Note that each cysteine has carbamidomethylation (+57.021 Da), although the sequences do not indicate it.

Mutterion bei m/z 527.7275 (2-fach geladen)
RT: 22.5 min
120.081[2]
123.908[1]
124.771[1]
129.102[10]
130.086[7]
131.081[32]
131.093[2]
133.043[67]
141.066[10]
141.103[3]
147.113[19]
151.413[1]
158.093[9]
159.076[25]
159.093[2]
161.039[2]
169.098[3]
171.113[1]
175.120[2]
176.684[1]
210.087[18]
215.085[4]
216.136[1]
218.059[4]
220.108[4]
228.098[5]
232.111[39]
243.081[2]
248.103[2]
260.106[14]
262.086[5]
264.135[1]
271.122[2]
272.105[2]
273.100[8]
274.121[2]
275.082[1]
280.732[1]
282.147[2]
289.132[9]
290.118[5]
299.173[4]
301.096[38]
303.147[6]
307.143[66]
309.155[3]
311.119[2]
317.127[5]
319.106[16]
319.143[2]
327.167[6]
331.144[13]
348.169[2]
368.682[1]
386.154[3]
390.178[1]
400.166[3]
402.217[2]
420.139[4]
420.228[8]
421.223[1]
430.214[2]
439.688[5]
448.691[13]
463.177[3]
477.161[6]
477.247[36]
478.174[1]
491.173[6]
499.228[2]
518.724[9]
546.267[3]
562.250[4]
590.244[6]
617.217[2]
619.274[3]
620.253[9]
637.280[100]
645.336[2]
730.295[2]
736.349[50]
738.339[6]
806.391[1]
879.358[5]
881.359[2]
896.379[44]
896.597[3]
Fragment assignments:
| m/z | ion |
|---|---|
| 637.28 | y5 |
| 133.04 | immonium C(cam) |
| 307.14 | y2 |
| 736.35 | y6 |
| 896.38 | y7 |
| 232.11 | int CV-CO |
| 301.10 | b3-H2O |
| 477.25 | y4 |
| 131.08 | a2 |
| 159.08 | b2 |
| 147.11 | y1 |
| 319.11 | b3 |
| 260.11 | int CV |
| 331.14 | int CGI |
| 448.69 | y7++ |
| 129.10 | y1-H2O |
| 141.07 | b2-H2O |
| 518.72 | parent-H2O++ |
| 620.25 | y5-NH3 |
| 289.13 | y2-H2O |
| 420.23 | y3 |
| 130.09 | y1-NH3 |
| 491.17 | int CGIC |
| 477.16 | int CVCG |
| 317.13 | int VCG |
| 262.09 | int TC |
| 879.36 | y7-NH3 |
| 290.12 | y2-NH3 |
| 420.14 | int CVC |
| 218.06 | int CG |
| 400.17 | b4-H2O |
| 730.30 | b7-H2O |
| 617.22 | b6-H2O |
| 319.14 | y5++ |
| 430.21 | int VCGI |
| 402.22 | y3-H2O |
| 274.12 | int IC |
| 171.11 | int GI |
| 368.68 | y6++ |
Peptide call: GTCVCGICK
Confidence in the match: almost certain
Modified residues: only the fixed ones
Calculated mass: 1053.4406 Da
Error: -0.1 ppm
Protein: Integrin beta (LOC127368572, A0A8P4KA38)
Location: 618-626
Stretches of unproven order: G1-T2

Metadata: Sample origin: Dicentrarchus labrax. The study characterises the serum proteome of European sea bass by shotgun proteomics and compares serum from fish vaccinated against red-spotted grouper nervous necrosis nodavirus (RGNNV) with serum from unvaccinated fish. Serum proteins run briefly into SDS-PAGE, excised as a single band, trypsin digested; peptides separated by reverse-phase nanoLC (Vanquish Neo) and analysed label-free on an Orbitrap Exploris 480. Sample details: material: blood serum. Digestion: trypsin. The mass spectrometer was Orbitrap Exploris 480.